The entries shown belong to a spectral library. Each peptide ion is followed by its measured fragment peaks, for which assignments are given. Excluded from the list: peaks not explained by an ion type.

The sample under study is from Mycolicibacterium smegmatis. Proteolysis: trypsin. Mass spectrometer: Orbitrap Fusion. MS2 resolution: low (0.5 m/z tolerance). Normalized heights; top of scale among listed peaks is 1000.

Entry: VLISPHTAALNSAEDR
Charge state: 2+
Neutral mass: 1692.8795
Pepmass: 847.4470
m/z	intensità	assegnazione
175.17	727	y1
185.20	646	a2
213.13	1000	b2
290.23	345	y2
593.11	800	y11^2+
641.70	979	y12^2+
647.37	699	b6
648.38	354	b6 isotope
691.47	320	y6
838.77	521	p-18^2+
875.43	440	y8
946.56	581	y9
947.49	351	y9 isotope
1047.55	845	y10
1048.60	477	y10 isotope
1184.71	299	y11
1281.68	560	y12
1282.68	541	y12 isotope
Est. probability: 0.99